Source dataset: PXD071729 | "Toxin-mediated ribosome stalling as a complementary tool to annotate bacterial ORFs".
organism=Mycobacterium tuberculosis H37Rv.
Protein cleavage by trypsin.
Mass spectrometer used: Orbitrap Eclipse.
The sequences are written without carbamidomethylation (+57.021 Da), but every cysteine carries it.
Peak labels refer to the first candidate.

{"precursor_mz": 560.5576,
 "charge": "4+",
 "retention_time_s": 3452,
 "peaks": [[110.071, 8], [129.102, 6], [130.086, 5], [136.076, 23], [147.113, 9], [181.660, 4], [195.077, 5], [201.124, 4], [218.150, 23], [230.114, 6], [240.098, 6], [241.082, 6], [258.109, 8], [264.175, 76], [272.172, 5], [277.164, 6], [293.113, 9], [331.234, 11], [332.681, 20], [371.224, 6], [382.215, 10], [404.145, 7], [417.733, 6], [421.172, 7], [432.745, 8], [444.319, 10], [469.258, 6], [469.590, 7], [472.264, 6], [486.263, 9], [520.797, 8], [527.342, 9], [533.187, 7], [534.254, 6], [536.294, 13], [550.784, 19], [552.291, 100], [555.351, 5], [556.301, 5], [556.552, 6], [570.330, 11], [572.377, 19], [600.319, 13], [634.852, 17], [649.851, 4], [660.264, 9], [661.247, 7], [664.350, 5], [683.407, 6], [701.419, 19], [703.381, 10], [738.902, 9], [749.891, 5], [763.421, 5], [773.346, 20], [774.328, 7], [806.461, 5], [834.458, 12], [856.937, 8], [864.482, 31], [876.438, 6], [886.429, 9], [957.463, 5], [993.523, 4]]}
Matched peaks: 272.172 is y2 +PR | 527.342 is y4 +VR | 264.175 is y4++ | 371.224 is y6++ +VD | 520.797 is y9++ +VAE | 570.330 is y10++ +V | 634.852 is y11++ +E | 703.381 is y12++ +H | 469.258 is y12+++ | 738.902 is y13++ +A | 536.294 is b4 | 664.350 is b5 +Q | 332.681 is b5++ | 763.421 is b6 +V | 382.215 is b6++ | 834.458 is b7 +A | 417.733 is b7++ | 486.263 is b8++ +H | 550.784 is b9++ +E | 600.319 is b10++ +V | 649.851 is b11++ +V | 749.891 is b13++ +AE | 856.937 is b15++ +VD | 806.461 is a7 | 556.301 is parent-NH3++++ | 110.071 is imm H | 469.590 is y12+++ isotope | 556.552 is parent-NH3++++ isotope
Candidate peptides:
  RIEHQVAHEVVAEVDVRPR (0.99)
Organism: Mycobacterium tuberculosis; Observed mass: 2238.201 Da; Stretches of unproven order: R1-H4, A12-E13, V14-D15, V16-R17, P18-R19
Probably co-isolated: QEYEQLIAK, 2+, precursor 561.30. Ions: 147.113 is y1 | 218.150 is y2 | 258.109 is b2 | 331.234 is y3 | 421.172 is b3 | 444.319 is y4 | 572.377 is y5 | 701.419 is y6 | 864.482 is y7 | 993.523 is y8